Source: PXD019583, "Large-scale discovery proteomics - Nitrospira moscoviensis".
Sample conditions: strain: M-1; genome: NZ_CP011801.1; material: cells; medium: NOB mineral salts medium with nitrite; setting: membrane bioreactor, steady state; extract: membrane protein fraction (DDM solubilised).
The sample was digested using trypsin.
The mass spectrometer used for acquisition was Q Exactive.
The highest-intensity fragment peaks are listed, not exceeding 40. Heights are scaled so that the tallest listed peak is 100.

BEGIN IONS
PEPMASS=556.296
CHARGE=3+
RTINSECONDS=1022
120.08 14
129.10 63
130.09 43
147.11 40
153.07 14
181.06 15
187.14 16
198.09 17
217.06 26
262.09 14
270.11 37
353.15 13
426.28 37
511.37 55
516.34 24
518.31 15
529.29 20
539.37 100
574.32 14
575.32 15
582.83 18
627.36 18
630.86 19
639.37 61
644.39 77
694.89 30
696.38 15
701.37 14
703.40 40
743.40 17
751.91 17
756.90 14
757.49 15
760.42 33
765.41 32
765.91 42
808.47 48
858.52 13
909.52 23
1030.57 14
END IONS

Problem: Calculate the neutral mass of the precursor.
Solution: Computed: 1665.866 Da. Method: (m/z − 1.00728) × 3.

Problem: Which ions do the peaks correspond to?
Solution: 147.11 -> y1, 518.31 -> y8(2+), 582.83 -> y9(2+), 639.37 -> y10(2+), 703.40 -> y11(2+), 760.42 -> y12(2+), 262.09 -> b2, 129.10 -> y1-H2O, 130.09 -> y1-NH3, 574.32 -> y9-NH3(2+), 630.86 -> y10-NH3(2+), 694.89 -> y11-NH3(2+), 751.91 -> y12-NH3(2+), 198.09 -> b2-CH4SO, 120.08 -> imm(F)

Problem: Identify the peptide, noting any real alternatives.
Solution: M(ox)NQLERIQRSFTK (prob. 0.99)
Likely co-fragmented peptide: RIVGLPGDTIQVRNK, 3+, precursor 556.00. Ions: 426.28 -> b4, 539.37 -> b5, 644.39 -> y5, 808.47 -> b8, 858.52 -> y7, 909.52 -> b9, 1030.57 -> y9